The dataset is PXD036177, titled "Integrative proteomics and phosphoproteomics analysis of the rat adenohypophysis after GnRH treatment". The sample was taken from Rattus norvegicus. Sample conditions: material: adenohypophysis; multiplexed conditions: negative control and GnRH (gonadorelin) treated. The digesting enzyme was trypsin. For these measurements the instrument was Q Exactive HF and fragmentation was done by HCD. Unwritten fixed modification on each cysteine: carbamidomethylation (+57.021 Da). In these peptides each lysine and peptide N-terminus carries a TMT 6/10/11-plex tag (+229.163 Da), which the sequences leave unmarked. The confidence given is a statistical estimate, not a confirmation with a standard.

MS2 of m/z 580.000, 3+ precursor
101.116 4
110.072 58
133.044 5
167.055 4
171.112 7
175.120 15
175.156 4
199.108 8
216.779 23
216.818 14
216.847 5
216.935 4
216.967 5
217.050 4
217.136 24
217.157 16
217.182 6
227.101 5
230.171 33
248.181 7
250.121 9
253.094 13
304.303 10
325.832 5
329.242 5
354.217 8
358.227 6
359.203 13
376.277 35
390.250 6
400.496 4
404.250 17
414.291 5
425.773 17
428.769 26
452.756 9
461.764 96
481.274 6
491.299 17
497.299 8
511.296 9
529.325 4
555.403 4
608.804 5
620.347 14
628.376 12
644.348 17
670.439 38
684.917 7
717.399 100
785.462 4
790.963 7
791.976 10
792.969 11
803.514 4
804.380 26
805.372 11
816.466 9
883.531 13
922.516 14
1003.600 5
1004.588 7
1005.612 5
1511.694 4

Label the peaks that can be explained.
376.277,y1
491.299,y2
620.347,y3
717.399,y4
359.203,y4^2+
816.466,y5
329.242,b1
555.403,b3
670.439,b4
404.250,b5^2+
922.516,b6
461.764,b6^2+
511.296,b7^2+
452.756,b6-H2O^2+
199.108,int. PE-CO
227.101,int. PE
253.094,int. DH
110.072,imm H
230.171,intact tag

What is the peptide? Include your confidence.
#1 VLLDHDVPEDK (very strong)

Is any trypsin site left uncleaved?
Zero missed sites.